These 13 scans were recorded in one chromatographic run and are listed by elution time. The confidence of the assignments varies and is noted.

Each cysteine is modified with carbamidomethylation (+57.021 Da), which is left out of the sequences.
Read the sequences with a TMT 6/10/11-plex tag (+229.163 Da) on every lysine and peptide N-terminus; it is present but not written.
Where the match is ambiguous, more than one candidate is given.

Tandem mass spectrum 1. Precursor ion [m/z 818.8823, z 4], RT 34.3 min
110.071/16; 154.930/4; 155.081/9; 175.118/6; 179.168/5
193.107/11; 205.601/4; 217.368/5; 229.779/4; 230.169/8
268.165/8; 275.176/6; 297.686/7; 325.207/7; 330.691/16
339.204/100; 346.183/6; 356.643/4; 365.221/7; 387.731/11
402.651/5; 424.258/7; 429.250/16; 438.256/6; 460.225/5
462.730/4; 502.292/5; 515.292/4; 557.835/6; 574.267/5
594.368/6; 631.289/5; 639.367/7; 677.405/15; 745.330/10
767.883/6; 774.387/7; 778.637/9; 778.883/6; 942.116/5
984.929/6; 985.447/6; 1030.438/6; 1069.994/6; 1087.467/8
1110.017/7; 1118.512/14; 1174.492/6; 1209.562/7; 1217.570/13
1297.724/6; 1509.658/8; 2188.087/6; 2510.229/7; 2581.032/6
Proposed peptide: RAHT(+79.97)PTPGIYM(+15.99)GRPTHSGGGGGGGGGGGGGGGGR - 90%
Matched peaks: 175.118 y1, 346.183 y4, 460.225 y6, 574.267 y8, 631.289 y9, 745.330 y11, 1030.438 y16, 1087.467 y17, 1174.492 y18, 1509.658 y21, 594.368 b3, 297.686 b3 2+, 677.405 b4-H3PO4, 339.204 b4-H3PO4 2+, 387.731 b5-H3PO4 2+, 438.256 b6-H3PO4 2+, 515.292 b8-H3PO4 2+, 155.081 internal-PG, 268.165 internal-PGI, 110.071 immonium H, 230.169 tag ion

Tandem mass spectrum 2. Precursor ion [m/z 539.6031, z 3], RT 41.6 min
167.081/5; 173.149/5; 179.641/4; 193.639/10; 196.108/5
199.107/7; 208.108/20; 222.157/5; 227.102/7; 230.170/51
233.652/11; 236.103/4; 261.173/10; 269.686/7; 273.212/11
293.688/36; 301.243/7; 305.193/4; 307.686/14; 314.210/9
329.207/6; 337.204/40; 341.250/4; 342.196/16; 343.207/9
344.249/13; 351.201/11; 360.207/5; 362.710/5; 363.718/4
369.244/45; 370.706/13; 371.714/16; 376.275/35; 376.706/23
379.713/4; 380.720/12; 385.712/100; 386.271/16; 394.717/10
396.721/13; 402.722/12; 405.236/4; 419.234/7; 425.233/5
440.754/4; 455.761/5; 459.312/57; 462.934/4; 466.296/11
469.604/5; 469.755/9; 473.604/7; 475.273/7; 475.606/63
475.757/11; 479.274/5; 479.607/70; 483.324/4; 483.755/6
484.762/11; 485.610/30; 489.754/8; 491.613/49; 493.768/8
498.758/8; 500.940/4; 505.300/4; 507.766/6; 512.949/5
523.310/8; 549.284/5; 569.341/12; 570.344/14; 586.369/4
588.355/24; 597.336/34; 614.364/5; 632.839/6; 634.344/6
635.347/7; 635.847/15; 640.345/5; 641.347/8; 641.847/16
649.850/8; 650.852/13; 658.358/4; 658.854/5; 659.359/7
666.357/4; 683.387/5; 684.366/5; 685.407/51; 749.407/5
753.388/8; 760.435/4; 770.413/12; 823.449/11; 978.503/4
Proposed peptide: RPMSS(+79.97)PEM(+15.99)K - 75%; RPMS(+79.97)SPEM(+15.99)K - 25%
The peaks do not settle the modification site.
Matched peaks (best match): 376.275 y1, 523.310 y2, 749.407 y4, 386.271 b1, 193.639 b1 2+, 483.324 b2, 614.364 b3, 307.686 b3 2+, 351.201 b4 2+, 459.312 y2-CH4SO, 505.300 y2-H2O, 588.355 y3-CH4SO, 634.344 y3-H2O, 685.407 y4-CH4SO, 466.296 b2-NH3, 233.652 b2-NH3 2+, 597.336 b3-NH3, 683.387 b4-H2O, 684.366 b4-NH3, 342.196 b4-H2O 2+, 770.413 b5-H3PO4, 385.712 b5-H3PO4 2+, 498.758 b7-H3PO4 2+, 586.369 a3, 230.170 tag ion

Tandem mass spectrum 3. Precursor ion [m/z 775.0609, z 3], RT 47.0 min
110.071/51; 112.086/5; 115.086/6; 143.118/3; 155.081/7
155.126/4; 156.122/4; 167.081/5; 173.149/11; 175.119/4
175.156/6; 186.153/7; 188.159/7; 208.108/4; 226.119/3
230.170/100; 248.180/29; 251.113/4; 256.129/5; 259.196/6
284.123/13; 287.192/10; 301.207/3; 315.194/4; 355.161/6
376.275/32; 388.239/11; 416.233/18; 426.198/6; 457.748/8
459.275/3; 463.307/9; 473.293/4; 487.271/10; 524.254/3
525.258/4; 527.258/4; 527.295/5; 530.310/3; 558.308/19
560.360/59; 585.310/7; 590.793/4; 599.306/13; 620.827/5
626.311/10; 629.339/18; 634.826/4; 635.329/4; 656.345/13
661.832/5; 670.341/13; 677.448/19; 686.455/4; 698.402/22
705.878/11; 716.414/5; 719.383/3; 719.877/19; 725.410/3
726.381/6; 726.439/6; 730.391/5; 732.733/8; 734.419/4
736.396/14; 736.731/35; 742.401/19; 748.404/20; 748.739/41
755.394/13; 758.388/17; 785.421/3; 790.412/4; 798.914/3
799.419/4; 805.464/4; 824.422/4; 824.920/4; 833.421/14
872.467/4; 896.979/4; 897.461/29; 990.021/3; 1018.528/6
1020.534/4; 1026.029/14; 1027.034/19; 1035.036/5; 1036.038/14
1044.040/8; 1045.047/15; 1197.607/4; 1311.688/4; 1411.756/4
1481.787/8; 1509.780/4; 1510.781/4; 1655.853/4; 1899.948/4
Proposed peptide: GEAAAERPGEAAVASS(+79.97)PSK - 98%
Matched peaks: 376.275 y1, 463.307 y2, 560.360 y3, 287.192 b1, 416.233 b2, 487.271 b3, 558.308 b4, 629.339 b5, 758.388 b6, 457.748 b7 2+, 1197.607 b10, 599.306 b10 2+, 634.826 b11 2+, 670.341 b12 2+, 719.877 b13 2+, 1509.780 b14, 755.394 b14 2+, 798.914 b15 2+, 315.194 y4-H3PO4 2+, 716.414 y5-H3PO4, 897.461 b7-NH3, 590.793 b10-NH3 2+, 626.311 b11-NH3 2+, 661.832 b12-NH3 2+, 833.421 b16-H3PO4 2+, 259.196 a1, 388.239 a2, 459.275 a3, 530.310 a4, 730.391 a6, 1481.787 a14, 742.401 parent-H3PO4 3+, 284.123 internal-PGE, 355.161 internal-PGEA, 426.198 internal-PGEAA, 112.086 immonium R-NH3, 230.170 tag ion, 635.329 b11 2+ 13C, 799.419 b15 2+ 13C, 1510.781 b14 13C

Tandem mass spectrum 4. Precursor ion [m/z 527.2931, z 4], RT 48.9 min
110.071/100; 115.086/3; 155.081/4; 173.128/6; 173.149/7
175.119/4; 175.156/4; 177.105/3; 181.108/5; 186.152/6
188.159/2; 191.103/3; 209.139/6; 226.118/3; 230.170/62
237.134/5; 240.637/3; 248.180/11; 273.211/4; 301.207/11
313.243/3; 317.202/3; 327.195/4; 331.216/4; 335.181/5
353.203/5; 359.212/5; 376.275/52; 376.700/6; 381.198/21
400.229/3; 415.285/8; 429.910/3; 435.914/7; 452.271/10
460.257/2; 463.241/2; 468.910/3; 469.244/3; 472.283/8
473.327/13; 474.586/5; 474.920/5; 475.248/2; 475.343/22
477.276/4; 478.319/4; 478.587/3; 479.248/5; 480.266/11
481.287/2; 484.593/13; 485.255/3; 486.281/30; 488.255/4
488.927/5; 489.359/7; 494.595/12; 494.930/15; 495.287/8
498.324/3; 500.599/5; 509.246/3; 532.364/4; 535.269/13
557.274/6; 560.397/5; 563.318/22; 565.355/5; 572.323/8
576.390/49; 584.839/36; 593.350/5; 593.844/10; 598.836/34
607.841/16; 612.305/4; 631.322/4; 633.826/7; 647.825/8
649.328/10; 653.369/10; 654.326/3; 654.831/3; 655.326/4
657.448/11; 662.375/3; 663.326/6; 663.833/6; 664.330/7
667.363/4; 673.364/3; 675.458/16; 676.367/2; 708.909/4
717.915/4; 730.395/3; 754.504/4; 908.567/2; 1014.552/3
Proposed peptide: EES(+79.97)GKPGAHVTVK - 99%
Matched peaks: 376.275 y1, 475.343 y2, 576.390 y3, 675.458 y4, 359.212 b1, 488.255 b2, 535.269 b5 2+, 612.305 b7 2+, 647.825 b8 2+, 657.448 y4-H2O, 557.274 b3-H3PO4, 486.281 b5-H3PO4 2+, 563.318 b7-H3PO4 2+, 598.836 b8-H3PO4 2+, 667.363 b9-H3PO4 2+, 331.216 a1, 460.257 a2, 155.081 internal-PG, 209.139 internal-HV-CO, 226.118 internal-PGA, 237.134 internal-HV, 415.285 internal-GK, 110.071 immonium H, 230.170 tag ion

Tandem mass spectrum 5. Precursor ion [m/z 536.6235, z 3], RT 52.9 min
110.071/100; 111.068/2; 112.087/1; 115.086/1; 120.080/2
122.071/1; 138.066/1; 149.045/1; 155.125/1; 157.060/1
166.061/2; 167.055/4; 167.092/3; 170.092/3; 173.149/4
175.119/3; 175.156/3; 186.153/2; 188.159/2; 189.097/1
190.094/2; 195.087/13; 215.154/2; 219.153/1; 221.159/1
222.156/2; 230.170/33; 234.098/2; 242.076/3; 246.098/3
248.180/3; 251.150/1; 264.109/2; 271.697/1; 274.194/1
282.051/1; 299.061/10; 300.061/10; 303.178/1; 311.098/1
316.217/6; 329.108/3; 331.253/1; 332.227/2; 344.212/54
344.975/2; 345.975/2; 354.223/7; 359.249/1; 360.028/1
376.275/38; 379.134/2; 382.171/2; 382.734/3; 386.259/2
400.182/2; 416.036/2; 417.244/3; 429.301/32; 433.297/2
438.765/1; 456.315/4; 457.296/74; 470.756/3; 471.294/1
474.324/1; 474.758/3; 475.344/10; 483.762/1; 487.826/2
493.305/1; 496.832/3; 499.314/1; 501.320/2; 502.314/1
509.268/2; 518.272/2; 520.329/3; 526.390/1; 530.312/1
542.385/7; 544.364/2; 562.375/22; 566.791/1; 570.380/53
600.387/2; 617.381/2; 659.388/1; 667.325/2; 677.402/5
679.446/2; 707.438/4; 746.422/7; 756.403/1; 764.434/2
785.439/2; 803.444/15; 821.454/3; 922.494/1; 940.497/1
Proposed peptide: NIIHGS(+79.97)DSVK - 99%
Matched peaks: 376.275 y1, 475.344 y2, 562.375 y3, 677.402 y4, 344.212 b1, 457.296 b2, 570.380 b3, 707.438 b4, 354.223 b4 2+, 382.734 b5 2+, 359.249 y1-NH3, 544.364 y3-H2O, 659.388 y4-H2O, 746.422 y5-H3PO4, 803.444 y6-H3PO4, 940.497 y7-H3PO4, 470.756 y7-H3PO4 2+, 417.244 b6-H3PO4 2+, 474.758 b7-H3PO4 2+, 518.272 b8-H3PO4 2+, 316.217 a1, 429.301 a2, 542.385 a3, 679.446 a4, 167.092 internal-HG-CO, 195.087 internal-HG, 251.150 internal-IH, 110.071 immonium H, 230.170 tag ion

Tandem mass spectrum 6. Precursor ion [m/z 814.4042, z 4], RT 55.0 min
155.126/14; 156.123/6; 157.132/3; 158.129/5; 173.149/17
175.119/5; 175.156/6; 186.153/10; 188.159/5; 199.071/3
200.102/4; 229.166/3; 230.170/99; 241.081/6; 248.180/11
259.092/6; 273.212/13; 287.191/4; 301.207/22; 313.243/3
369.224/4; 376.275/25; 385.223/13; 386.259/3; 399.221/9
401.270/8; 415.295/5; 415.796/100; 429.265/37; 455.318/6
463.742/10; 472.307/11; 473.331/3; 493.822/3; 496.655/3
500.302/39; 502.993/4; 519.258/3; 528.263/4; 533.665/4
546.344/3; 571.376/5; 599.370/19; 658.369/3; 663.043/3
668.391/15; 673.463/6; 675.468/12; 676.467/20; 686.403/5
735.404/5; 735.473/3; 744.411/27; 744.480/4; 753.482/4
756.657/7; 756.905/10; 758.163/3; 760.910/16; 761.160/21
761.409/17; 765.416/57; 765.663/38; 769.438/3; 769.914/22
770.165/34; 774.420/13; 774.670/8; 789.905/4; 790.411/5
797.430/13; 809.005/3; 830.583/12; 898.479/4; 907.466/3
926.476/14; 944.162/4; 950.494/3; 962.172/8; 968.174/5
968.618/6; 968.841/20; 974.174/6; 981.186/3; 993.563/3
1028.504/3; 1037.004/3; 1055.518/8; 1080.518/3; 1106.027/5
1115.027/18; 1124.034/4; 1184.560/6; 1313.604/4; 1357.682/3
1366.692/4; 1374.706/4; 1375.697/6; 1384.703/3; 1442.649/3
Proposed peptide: AQAVS(+79.97)EEEEEEEGKSSS(+79.97)PKK - 85%; AQAVS(+79.97)EEEEEEEGKSS(+79.97)SPKK - 10%
The peaks do not settle the modification site.
Matched peaks (best match): 376.275 y1, 830.583 y3, 415.796 y3 2+, 301.207 b1, 429.265 b2, 500.302 b3, 599.370 b4, 493.822 y5-H3PO4 2+, 744.480 y8-H3PO4 2+, 809.005 y9-H3PO4 2+, 668.391 b5-H3PO4, 797.430 b6-H3PO4, 926.476 b7-H3PO4, 1055.518 b8-H3PO4, 1184.560 b9-H3PO4, 1313.604 b10-H3PO4, 1442.649 b11-H3PO4, 1037.004 b15-H3PO4 2+, 1080.518 b16-H3PO4 2+, 273.212 a1, 401.270 a2, 472.307 a3, 571.376 a4, 789.905 parent-H3PO4 4+, 230.170 tag ion

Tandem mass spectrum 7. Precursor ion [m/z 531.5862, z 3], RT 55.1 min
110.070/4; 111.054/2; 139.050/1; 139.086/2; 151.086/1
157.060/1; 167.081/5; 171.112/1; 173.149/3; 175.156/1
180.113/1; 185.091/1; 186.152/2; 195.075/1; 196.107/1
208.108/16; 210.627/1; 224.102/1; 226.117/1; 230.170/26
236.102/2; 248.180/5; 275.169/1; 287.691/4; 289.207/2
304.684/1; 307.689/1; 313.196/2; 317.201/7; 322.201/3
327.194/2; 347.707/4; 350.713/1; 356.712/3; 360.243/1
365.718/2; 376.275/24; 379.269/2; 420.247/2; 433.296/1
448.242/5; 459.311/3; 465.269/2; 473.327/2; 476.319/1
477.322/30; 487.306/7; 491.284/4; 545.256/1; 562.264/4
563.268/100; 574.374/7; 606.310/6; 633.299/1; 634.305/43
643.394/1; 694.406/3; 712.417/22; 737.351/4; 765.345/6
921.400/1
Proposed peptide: SMDAMSS(+79.97)PTK - 95%
Matched peaks: 376.275 y1, 477.322 y2, 574.374 y3, 287.691 y3 2+, 317.201 b1, 448.242 b2, 563.268 b3, 634.305 b4, 765.345 b5, 459.311 y2-H2O, 643.394 y4-H3PO4, 322.201 y4-H3PO4 2+, 365.718 y5-H3PO4 2+, 545.256 b3-H2O, 921.400 b7-H3PO4, 289.207 a1, 420.247 a2, 606.310 a4, 737.351 a5, 230.170 tag ion

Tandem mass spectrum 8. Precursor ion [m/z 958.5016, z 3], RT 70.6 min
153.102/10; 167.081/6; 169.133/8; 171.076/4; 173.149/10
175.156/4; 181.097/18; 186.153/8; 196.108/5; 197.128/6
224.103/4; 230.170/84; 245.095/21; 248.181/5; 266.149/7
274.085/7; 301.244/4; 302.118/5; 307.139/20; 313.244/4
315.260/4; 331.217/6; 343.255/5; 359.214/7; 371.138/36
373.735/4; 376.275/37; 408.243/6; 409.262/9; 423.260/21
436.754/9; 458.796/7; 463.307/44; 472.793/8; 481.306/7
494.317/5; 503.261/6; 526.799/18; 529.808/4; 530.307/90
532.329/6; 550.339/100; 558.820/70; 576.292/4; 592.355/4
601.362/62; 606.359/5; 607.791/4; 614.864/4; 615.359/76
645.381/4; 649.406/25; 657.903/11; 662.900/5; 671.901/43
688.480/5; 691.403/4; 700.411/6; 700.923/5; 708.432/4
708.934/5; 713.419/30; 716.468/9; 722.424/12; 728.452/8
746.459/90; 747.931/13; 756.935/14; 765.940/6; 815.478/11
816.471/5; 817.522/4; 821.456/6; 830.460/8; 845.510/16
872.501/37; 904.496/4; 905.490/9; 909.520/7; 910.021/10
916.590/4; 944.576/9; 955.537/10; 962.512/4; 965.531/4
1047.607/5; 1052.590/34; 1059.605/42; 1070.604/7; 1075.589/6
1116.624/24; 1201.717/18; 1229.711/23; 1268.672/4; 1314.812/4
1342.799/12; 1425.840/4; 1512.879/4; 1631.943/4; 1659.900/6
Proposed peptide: EKEVDGLLTSEPM(+15.99)GS(+79.97)PVSSK - 99%
Matched peaks: 376.275 y1, 463.307 y2, 550.339 y3, 649.406 y4, 746.459 y5, 373.735 y5 2+, 607.791 y9 2+, 359.214 b1, 716.468 b2, 845.510 b3, 423.260 b3 2+, 944.576 b4, 472.793 b4 2+, 1059.605 b5, 530.307 b5 2+, 1116.624 b6, 558.820 b6 2+, 1229.711 b7, 615.359 b7 2+, 1342.799 b8, 671.901 b8 2+, 722.424 b9 2+, 765.940 b10 2+, 830.460 b11 2+, 532.329 y3-H2O, 728.452 y5-H2O, 815.478 y6-H3PO4, 408.243 y6-H3PO4 2+, 872.501 y7-H3PO4, 436.754 y7-H3PO4 2+, 606.359 b7-H2O 2+, 662.900 b8-H2O 2+, 1425.840 b9-H2O, 713.419 b9-H2O 2+, 756.935 b10-H2O 2+, 821.456 b11-H2O 2+, 331.217 a1, 688.480 a2, 817.522 a3, 916.590 a4, 1201.717 a7, 169.133 internal-PV-CO, 197.128 internal-PV, 245.095 internal-PM(+15.99), 302.118 internal-PM(+15.99)G, 230.170 tag ion

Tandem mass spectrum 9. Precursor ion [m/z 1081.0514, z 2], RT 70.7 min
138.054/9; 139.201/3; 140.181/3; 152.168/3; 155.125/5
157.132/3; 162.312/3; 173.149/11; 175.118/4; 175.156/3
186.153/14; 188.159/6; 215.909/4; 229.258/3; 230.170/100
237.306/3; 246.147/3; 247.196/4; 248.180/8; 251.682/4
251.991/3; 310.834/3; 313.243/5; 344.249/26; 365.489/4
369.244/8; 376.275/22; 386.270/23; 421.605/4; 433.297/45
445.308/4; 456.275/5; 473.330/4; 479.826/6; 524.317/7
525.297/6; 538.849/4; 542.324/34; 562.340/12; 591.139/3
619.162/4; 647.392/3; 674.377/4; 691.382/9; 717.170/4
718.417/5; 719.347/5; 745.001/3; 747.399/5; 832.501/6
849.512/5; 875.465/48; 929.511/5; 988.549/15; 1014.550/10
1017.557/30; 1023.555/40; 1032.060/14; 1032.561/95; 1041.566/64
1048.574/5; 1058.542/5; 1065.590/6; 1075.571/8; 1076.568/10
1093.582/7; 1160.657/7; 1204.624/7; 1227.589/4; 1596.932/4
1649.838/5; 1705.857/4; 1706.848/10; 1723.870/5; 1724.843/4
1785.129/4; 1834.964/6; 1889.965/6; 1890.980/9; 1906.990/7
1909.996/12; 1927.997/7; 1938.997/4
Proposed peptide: RSS(+79.97)GFISELPSEEGK - 70%; RSSGFIS(+79.97)ELPSEEGK - 20%; RS(+79.97)SGFISELPSEEGK - 10%
The peaks do not settle the modification site.
Matched peaks (best match): 376.275 y1, 433.297 y2, 562.340 y3, 691.382 y4, 875.465 y6, 988.549 y7, 1204.624 y9, 386.270 b1, 456.275 b2-NH3, 542.324 b3-H3PO4, 1075.571 b8-H3PO4, 445.308 a2, 1032.060 parent-H3PO4 2+, 230.170 tag ion, 1076.568 b8-H3PO4 13C

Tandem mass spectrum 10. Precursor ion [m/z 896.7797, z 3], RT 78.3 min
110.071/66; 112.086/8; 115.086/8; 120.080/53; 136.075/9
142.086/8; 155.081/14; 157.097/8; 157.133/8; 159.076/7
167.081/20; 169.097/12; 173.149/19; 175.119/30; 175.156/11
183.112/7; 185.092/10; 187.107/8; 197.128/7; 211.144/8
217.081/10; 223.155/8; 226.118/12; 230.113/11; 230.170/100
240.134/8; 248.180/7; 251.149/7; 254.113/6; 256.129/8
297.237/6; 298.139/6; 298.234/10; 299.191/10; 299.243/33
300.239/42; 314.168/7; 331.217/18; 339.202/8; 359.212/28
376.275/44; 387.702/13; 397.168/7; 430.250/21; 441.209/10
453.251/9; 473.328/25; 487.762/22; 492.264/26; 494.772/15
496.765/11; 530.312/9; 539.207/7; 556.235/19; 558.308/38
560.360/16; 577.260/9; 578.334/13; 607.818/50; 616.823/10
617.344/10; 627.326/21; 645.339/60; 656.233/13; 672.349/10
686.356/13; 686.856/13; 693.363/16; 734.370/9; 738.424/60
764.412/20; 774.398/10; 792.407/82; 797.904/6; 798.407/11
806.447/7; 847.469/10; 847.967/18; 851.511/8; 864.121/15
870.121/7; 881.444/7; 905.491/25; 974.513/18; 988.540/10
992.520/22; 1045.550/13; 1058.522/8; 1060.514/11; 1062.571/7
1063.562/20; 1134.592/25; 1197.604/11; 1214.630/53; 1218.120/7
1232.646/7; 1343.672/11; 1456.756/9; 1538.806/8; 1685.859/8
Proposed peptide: EAQSFISAAIEPES(+79.97)GKSNER - 60%; EAQSFISAAIEPESGKS(+79.97)NER - 40%
The peaks do not settle the modification site.
Matched peaks (best match): 175.119 y1, 359.212 b1, 430.250 b2, 558.308 b3, 645.339 b4, 792.407 b5, 905.491 b6, 992.520 b7, 1063.562 b8, 1134.592 b9, 988.540 y7-H3PO4, 494.772 y7-H3PO4 2+, 1214.630 y9-H3PO4, 607.818 y9-H3PO4 2+, 1343.672 y10-H3PO4, 1685.859 y14-H3PO4, 627.326 b4-H2O, 774.398 b5-H2O, 974.513 b7-H2O, 1045.550 b8-H2O, 1456.756 b12-NH3, 331.217 a1, 530.312 a3, 617.344 a4, 764.412 a5, 864.121 parent-H3PO4 3+, 230.113 internal-SAA, 314.168 internal-AIE, 112.086 immonium R-NH3, 120.080 immonium F, 230.170 tag ion

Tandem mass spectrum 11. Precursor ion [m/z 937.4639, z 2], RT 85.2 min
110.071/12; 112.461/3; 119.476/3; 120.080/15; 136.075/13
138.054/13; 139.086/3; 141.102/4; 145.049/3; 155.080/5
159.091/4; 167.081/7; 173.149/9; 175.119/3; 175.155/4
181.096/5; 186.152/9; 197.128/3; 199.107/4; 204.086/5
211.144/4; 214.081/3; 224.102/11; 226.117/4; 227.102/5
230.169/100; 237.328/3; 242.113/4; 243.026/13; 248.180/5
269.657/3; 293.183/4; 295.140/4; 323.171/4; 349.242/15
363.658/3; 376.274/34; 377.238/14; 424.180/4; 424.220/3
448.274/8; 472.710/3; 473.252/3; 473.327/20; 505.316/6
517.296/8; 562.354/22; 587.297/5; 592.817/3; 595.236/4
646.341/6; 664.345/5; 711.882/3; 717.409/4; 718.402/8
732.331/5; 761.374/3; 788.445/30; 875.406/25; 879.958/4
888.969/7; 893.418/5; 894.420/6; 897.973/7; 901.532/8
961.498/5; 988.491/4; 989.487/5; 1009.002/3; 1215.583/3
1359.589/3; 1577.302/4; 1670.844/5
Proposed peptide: FAS(+79.97)ENDLPEWK - 99%
Matched peaks: 376.274 y1, 562.354 y2, 788.445 y4, 901.532 y5, 377.238 b1, 448.274 b2, 517.296 b3-H3PO4, 646.341 b4-H3PO4, 875.406 b6-H3PO4, 988.491 b7-H3PO4, 349.242 a1, 120.080 immonium F, 159.091 immonium W, 230.169 tag ion

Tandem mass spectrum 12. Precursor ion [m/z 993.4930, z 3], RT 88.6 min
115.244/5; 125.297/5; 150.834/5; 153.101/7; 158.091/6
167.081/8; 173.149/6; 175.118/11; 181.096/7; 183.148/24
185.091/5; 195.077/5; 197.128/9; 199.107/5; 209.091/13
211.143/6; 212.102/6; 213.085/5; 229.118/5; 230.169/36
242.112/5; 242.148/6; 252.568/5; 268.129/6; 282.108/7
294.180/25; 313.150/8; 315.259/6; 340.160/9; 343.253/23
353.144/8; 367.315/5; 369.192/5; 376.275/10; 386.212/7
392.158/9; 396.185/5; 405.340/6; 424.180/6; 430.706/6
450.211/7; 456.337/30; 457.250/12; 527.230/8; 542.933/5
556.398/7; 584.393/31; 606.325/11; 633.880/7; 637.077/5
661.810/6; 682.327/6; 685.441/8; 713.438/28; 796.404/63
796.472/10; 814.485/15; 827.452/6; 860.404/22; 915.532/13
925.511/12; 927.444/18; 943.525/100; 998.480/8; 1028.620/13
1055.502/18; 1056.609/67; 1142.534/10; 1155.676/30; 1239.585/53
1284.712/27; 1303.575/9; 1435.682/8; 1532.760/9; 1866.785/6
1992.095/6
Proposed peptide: LLQETELVEPLT(+79.97)PSGAMPNQAQM(+15.99)R - 95%; LLQETELVEPLTPS(+79.97)GAMPNQAQM(+15.99)R - 5%
The peaks do not settle the modification site.
Matched peaks (best match): 175.118 y1, 450.211 y3, 860.404 y7, 430.706 y7 2+, 1303.575 y12, 343.253 b1, 456.337 b2, 584.393 b3, 713.438 b4, 814.485 b5, 943.525 b6, 1056.609 b7, 1155.676 b8, 1284.712 b9, 158.091 y1-NH3, 386.212 y3-CH4SO, 457.250 y4-CH4SO, 796.404 y7-CH4SO, 927.444 y8-CH4SO, 998.480 y9-CH4SO, 1055.502 y10-CH4SO, 1142.534 y11-CH4SO, 1239.585 y12-CH4SO, 796.472 b5-H2O, 925.511 b6-H2O, 315.259 a1, 556.398 a3, 685.441 a4, 915.532 a6, 1028.620 a7, 167.081 internal-PS-H2O, 183.148 internal-PL-CO, 185.091 internal-PS, 211.143 internal-PL, 212.102 internal-PN, 229.118 internal-VE, 242.112 internal-PSG, 242.148 internal-LQ, 313.150 internal-PSGA, 340.160 internal-PNQ, 392.158 internal-PLT(+79.97), 230.169 tag ion

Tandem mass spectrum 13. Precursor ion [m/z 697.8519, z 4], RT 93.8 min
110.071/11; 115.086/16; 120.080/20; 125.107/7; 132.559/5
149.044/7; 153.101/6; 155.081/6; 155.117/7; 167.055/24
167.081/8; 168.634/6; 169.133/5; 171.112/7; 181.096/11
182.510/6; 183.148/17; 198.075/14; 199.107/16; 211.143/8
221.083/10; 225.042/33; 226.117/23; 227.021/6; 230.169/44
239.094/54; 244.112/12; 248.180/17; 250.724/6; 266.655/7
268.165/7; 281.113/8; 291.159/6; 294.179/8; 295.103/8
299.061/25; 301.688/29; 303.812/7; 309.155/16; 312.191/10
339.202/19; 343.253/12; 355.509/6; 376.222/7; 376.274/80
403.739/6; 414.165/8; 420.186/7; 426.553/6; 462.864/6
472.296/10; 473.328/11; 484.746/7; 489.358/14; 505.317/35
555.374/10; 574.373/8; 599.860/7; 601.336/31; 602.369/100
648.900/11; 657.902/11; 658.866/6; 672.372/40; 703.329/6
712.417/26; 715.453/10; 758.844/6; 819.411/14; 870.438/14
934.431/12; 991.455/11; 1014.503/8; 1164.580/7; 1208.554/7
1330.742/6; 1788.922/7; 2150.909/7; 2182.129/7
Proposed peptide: IEEAM(+15.99)DGSET(+79.97)PQLFTVLPEK - 55%; IEEAM(+15.99)DGSETPQLFT(+79.97)VLPEK - 25%; IEEAM(+15.99)DGS(+79.97)ETPQLFTVLPEK - 15%
The peaks do not settle the modification site.
Matched peaks (best match): 376.274 y1, 505.317 y2, 602.369 y3, 301.688 y3 2+, 715.453 y4, 343.253 b1, 472.296 b2, 601.336 b3, 672.372 b4, 819.411 b5, 934.431 b6, 991.455 b7, 870.438 b6-CH4SO, 339.202 internal-PQL, 120.080 immonium F, 230.169 tag ion

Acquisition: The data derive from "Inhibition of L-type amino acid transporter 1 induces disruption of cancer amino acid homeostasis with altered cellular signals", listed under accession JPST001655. Sampled organism(s): Homo sapiens. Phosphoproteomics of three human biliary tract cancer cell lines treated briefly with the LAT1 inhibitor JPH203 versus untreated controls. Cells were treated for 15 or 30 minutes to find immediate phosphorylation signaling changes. The peptides come from proteins digested with trypsin. Acquisition instrument: Q Exactive.